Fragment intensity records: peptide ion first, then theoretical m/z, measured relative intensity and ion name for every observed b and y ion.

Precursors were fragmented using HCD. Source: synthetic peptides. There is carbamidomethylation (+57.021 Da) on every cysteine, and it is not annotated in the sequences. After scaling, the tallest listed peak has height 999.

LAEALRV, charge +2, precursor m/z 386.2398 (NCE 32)
<peaks>
118.086(70) <y1>,
185.128(260) <b2>,
274.187(70) <y2>,
314.171(30) <b3>,
385.208(10) <b4>,
387.271(90) <y3>,
458.309(430) <y4>,
587.351(999) <y5>,
658.388(939) <y6>
</peaks>

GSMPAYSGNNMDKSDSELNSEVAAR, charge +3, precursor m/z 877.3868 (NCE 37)
<peaks>
145.061(110) <b2>,
175.119(450) <y1>,
246.156(210) <y2>,
276.101(70) <b3>,
317.193(440) <y3>,
373.154(170) <b4>,
416.262(519) <y4>,
444.191(50) <b5>,
545.304(270) <y5>,
607.254(30) <b6>,
632.336(609) <y6>,
703.350(140) <y13++>,
746.379(929) <y7>,
760.863(50) <y14++>,
826.383(50) <y15++>,
859.463(679) <y8>,
883.405(60) <y16++>,
940.426(70) <y17++>,
968.937(130) <y18++>,
988.506(250) <y9>,
1012.453(270) <y19++>,
1075.538(759) <y10>,
1093.985(220) <y20++>,
1129.503(140) <y21++>,
1178.030(150) <y22++>,
1190.565(509) <y11>,
1277.597(999) <y12>,
1405.692(310) <y13>,
1520.719(260) <y14>,
1651.759(90) <y15>,
1765.802(40) <y16>
</peaks>

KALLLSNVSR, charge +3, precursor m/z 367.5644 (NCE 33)
<peaks>
175.119(420) <y1>,
181.113(20) <y3++>,
200.139(90) <b2>,
262.151(849) <y2>,
313.223(400) <b3>,
361.219(500) <y3>,
426.307(999) <b4>,
475.262(529) <y4>,
539.392(170) <b5>,
562.294(629) <y5>,
626.424(30) <b6>,
675.378(30) <y6>,
740.466(20) <b7>
</peaks>

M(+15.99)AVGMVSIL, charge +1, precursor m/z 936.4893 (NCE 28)
<peaks>
219.080(260) <b2>,
318.148(839) <b3>,
332.218(60) <y3>,
375.170(519) <b4>,
506.210(999) <b5>,
605.279(689) <b6>,
692.311(300) <b7>,
718.417(70) <y7>,
805.395(200) <b8>
</peaks>

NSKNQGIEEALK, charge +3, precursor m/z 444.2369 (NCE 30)
<peaks>
147.113(260) <y1>,
222.614(20) <b4++>,
260.197(150) <y2>,
286.643(70) <b5++>,
315.154(60) <b6++>,
330.177(160) <b3>,
331.234(190) <y3>,
351.705(20) <y6++>,
444.220(330) <b4>,
460.277(230) <y4>,
589.319(999) <y5>,
608.830(30) <y11++>,
629.300(270) <b6>,
702.403(230) <y6>,
742.384(30) <b7>,
759.425(300) <y7>
</peaks>

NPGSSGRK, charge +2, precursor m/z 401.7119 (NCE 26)
<peaks>
147.113(10) <y1>,
212.103(80) <b2>,
269.124(10) <b3>,
296.164(90) <y6++>,
328.659(20) <b7++>,
344.690(999) <y7++>,
360.235(30) <y3>,
447.267(80) <y4>,
534.299(160) <y5>,
591.321(280) <y6>,
688.374(130) <y7>
</peaks>

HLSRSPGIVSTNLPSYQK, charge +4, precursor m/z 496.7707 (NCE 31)
<peaks>
147.113(70) <y1>,
251.150(160) <b2>,
263.137(10) <y4++>,
275.171(70) <y2>,
311.663(280) <y5++>,
368.205(70) <y6++>,
424.741(370) <b8++>,
438.235(110) <y3>,
474.275(460) <b9++>,
517.791(280) <b10++>,
525.267(230) <y4>,
568.315(110) <b11++>,
581.315(30) <b5>,
616.339(250) <y17+++>,
622.320(999) <y5>,
625.343(400) <y11++>,
681.878(30) <b13++>,
735.390(90) <b7>,
848.474(160) <b8>,
867.463(20) <y16++>,
947.542(100) <b9>,
1034.574(10) <b10>
</peaks>